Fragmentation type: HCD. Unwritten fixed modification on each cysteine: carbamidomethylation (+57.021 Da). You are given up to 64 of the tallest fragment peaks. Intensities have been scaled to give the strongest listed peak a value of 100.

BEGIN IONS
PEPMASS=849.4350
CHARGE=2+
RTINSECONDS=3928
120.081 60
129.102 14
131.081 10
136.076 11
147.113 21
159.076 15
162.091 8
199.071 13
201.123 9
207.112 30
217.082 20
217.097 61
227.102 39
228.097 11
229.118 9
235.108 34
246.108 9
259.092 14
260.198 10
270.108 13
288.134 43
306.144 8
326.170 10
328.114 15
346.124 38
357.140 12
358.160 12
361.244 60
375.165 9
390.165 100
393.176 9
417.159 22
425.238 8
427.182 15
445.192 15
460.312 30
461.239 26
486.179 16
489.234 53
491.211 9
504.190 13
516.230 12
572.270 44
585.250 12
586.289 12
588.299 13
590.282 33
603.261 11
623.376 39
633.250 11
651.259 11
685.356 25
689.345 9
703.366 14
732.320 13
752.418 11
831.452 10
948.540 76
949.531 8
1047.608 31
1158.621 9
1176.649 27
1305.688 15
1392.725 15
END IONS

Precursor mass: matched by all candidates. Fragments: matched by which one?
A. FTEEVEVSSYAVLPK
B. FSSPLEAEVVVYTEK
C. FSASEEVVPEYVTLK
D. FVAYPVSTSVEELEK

C, i.e. FSASEEVVPEYVTLK. b and y ions that find a matching peak: 1 for A, 3 for B, 16 for C and 1 for D.

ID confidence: very high, 99%
Matched peaks:
- 147.11: y(1) +K
- 260.20: y(2) +L
- 361.24: y(3) +T
- 460.31: y(4) +V
- 623.38: y(5) +Y
- 752.42: y(6) +E
- 425.24: y(7)^2 +P
- 948.54: y(8) +V
- 1047.61: y(9) +V
- 1176.65: y(10) +E
- 1305.69: y(11) +E
- 1392.73: y(12) +S
- 235.11: b(2) +FS
- 306.14: b(3) +A
- 393.18: b(4) +S
- 651.26: b(6) +EE
- 129.10: y(1)-H2O
- 831.45: y(7)-H2O
- 217.10: b(2)-H2O
- 288.13: b(3)-H2O
- 375.17: b(4)-H2O
- 633.25: b(6)-H2O
- 732.32: b(7)-H2O
- 207.11: a(2)
- 131.08: internal SA-CO
- 159.08: internal SA
- 199.07: internal SE-H2O
- 201.12: internal VT
- 217.08: internal SE
- 227.10: internal PE
- 228.10: internal SAS-H2O
- 229.12: internal EV
- 246.11: internal SAS
- 259.09: internal EE
- 326.17: internal VPE
- 328.11: internal SEE-H2O
- 346.12: internal SEE
- 358.16: internal EEV
- 390.17: internal PEY
- 417.16: internal ASEE
- 445.19: internal SEEV
- 489.23: internal VPEY
- 590.28: internal PEYVT
- 703.37: internal PEYVTL
- 120.08: immonium F
- 136.08: immonium Y